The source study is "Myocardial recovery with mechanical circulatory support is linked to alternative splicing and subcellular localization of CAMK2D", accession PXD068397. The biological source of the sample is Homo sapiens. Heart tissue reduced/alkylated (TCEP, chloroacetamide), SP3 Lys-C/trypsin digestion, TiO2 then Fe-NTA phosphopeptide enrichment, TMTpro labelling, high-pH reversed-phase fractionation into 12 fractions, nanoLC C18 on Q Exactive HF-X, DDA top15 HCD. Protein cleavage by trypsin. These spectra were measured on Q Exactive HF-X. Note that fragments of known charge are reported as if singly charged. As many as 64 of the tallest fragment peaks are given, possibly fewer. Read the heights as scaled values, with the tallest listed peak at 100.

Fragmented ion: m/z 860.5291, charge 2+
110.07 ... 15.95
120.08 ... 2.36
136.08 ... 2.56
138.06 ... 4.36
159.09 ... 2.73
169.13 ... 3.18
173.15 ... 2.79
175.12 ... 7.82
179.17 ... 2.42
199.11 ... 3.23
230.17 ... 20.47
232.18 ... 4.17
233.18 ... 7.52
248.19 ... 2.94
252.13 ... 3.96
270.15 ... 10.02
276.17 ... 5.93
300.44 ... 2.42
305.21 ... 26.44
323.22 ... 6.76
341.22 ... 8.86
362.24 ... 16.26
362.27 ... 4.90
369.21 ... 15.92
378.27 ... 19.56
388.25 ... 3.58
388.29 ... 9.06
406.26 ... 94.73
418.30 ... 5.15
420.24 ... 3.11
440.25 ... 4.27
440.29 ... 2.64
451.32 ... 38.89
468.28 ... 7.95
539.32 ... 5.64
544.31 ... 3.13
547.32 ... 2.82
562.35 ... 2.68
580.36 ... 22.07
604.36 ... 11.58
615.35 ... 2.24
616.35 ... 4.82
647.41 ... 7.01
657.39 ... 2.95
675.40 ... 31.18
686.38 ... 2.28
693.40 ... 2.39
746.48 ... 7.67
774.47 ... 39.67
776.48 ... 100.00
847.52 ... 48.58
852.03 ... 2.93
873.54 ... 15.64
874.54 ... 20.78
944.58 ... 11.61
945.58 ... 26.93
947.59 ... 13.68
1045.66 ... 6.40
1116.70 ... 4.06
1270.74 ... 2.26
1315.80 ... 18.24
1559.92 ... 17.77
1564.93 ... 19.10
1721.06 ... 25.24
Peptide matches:
  (tmtpro)-TPTAVVAPVEK(tmtpro) | 99%
Mods: a TMTpro tag on the N-terminus and a TMTpro tag on K11; Elemental formula: C66[13C]14H136N14[15N]4O22; Precursor mass error: +0.5 ppm; From protein: CAP-Gly domain-containing linker protein 1 (CLIP1, P30622)
Ion assignments: 451.32: y1, 580.36: y2, 776.48: y4, 847.52: y5, 1045.66: y7, 1116.70: y8, 406.26: b1, 604.36: b3, 675.40: b4, 774.47: b5, 873.54: b6, 944.58: b7, 562.35: y2-H2O, 657.39: b4-H2O, 378.27: a1, 647.41: a4, 746.48: a5, 199.11: int(PT), 252.13: int(PTA-H2O), 270.15: int(PTA), 341.22: int(AVVA), 369.21: int(PTAV), 468.28: int(PTAVV), 539.32: int(PTAVVA), 305.21: cleaved tag